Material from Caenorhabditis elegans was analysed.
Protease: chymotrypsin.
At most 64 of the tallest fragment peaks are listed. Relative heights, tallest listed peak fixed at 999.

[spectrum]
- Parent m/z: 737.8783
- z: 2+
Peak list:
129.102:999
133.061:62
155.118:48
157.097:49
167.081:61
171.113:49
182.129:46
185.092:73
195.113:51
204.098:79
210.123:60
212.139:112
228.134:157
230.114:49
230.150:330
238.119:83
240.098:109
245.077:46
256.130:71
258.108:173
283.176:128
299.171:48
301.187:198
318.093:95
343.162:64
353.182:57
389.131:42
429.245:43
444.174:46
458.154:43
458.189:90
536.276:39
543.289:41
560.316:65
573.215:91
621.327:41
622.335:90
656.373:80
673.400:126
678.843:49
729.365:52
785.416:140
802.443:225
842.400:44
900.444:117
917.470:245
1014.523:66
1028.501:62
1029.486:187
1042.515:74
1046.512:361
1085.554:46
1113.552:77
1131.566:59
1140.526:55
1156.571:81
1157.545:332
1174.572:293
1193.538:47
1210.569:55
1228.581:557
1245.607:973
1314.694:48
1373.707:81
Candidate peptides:
- TKAQEDELRSIAN (0.99)
PTMs: none
Elemental formula: C60H103N19O24
Calculated mass: 1473.7423 Da
Share of listed intensity explained: 64%
Bonds covered: 11 of 12
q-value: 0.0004
Source protein: Fructose-bisphosphate aldolase 1 (aldo-1, P54216)
Location: 9-21
Species: Caenorhabditis elegans
Measured neutral mass: 1473.742 Da
Peptide ends: one end was not made by the enzyme
Peak annotations:
ion	m/z
y1	133.061
y2	204.098
b2-H2O	212.139
internal QE-CO	230.114
b2	230.150
internal QE-H2O	240.098
internal ED	245.077
internal QE	258.108
b3-H2O	283.176
y3-H2O	299.171
b3	301.187
b4	429.245
internal AQED	444.174
b9++	536.276
y5-NH3	543.289
y5	560.316
y6-NH3	656.373
y6	673.400
y12-NH3++	678.843
precursor-NH3++	729.365
y7-NH3	785.416
y7	802.443
y8-NH3	900.444
y8	917.470
y9-H2O	1028.501
y9-NH3	1029.486
y9	1046.512
y10-NH3	1157.545
y10	1174.572
y11-NH3	1228.581
y11	1245.607
y12	1373.707